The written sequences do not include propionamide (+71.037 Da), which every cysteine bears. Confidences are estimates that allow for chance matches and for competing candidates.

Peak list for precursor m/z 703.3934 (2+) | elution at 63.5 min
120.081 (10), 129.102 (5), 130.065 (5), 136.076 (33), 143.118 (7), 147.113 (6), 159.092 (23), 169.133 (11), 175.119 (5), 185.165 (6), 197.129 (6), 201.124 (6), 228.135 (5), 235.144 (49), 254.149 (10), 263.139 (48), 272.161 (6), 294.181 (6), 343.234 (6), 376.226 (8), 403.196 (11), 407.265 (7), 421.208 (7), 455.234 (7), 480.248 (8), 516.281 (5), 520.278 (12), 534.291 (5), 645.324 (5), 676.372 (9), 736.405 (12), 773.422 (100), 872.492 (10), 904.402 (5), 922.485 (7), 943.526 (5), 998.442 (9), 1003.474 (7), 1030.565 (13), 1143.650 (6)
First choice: YVISAVPPVLGM[Dioxidation]K
Reliability: high, 85%
Chemical formula: C65H108N14O18S; Monoisotopic mass: 1404.7687 Da; Precursor error: +2.5 ppm; Matched intensity: 71%; Bond coverage: 8 of 12; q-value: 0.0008; From protein: Amine oxidase [flavin-containing] B (MAOB, P56560); Taxon: Bos taurus; Neutral mass: 1404.772 Da
Assigned peaks: y1-18 (129.10), imm Y (136.08), y1 (147.11), internal VP-28 (169.13), internal VP (197.13), internal IS (201.12), a2 (235.14), internal ISA-18 (254.15), b2 (263.14), internal ISA (272.16), internal VPP (294.18), b3 (376.23), internal PPVL (407.27), y4 (480.25), b5-18 (516.28), b5 (534.29), y6 (676.37), y7 (773.42), y8 (872.49), y9 (943.53), y10 (1030.57), y11 (1143.65)

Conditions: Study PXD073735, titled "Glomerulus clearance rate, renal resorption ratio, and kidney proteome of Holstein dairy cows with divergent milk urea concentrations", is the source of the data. The sample was obtained from Bos taurus. The peptides come from proteins digested with trypsin. Spectra from Q Exactive HF.